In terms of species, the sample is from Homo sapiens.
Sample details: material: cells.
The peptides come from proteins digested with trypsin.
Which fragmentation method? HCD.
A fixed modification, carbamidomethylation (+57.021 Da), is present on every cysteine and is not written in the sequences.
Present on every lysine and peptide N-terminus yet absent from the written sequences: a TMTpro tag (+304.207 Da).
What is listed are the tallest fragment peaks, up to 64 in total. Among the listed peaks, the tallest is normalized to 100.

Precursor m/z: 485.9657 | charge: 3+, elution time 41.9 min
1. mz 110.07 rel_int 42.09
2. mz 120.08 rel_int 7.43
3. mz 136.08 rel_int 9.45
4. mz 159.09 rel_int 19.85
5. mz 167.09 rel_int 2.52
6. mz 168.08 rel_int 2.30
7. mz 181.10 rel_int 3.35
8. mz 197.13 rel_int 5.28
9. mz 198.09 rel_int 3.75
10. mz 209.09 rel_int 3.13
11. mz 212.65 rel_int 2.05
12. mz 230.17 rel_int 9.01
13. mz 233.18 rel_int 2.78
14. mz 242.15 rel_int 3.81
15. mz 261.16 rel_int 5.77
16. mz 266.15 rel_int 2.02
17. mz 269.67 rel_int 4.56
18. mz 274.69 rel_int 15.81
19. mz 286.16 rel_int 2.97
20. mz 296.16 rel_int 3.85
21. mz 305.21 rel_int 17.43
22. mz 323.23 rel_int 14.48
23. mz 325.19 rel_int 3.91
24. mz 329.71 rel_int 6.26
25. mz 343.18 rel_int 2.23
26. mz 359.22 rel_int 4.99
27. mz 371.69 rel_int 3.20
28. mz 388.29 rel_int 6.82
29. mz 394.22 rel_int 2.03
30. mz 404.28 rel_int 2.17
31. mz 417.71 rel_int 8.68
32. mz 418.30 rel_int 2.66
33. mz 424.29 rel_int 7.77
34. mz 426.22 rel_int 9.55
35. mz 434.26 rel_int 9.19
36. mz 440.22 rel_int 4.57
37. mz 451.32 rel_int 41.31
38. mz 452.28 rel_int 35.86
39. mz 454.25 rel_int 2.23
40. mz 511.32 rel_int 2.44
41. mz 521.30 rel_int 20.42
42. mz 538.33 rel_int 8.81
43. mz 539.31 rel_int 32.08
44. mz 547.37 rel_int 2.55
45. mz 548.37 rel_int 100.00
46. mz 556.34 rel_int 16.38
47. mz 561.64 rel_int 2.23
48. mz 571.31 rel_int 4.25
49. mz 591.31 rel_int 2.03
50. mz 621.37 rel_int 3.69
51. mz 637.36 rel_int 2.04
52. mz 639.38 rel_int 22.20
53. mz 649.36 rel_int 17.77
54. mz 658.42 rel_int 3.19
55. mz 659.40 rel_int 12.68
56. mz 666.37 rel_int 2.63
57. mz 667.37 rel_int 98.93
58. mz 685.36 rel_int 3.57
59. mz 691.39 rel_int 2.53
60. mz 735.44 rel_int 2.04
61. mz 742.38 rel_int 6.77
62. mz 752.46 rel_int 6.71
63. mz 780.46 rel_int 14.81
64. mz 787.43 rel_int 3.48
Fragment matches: 451.32 = y_1 +K, 548.37 = y_2 +P, 274.69 = y_2++, 452.28 = b_1 +F, 539.31 = b_2 +S, 667.37 = b_3 +Q, 780.46 = b_4 +I, 658.42 = y_3-H2O, 659.40 = y_3-NH3, 521.30 = b_2-H2O, 649.36 = b_3-H2O, 424.29 = a_1, 511.32 = a_2, 639.38 = a_3, 752.46 = a_4, 242.15 = int. QI, 120.08 = immonium F, 305.21 = whole tag
First choice: FSQIQPK
Conf.: very high, 99%
Next best: none
Mods: only the fixed ones
Elemental formula: C55[13C]14H112N12[15N]4O17
Monoisotopic mass: 1454.8742 Da
Precursor mass error: +0.7 ppm
Cleavages seen: 6 of 6
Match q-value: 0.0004
Measured neutral mass: 1454.875 Da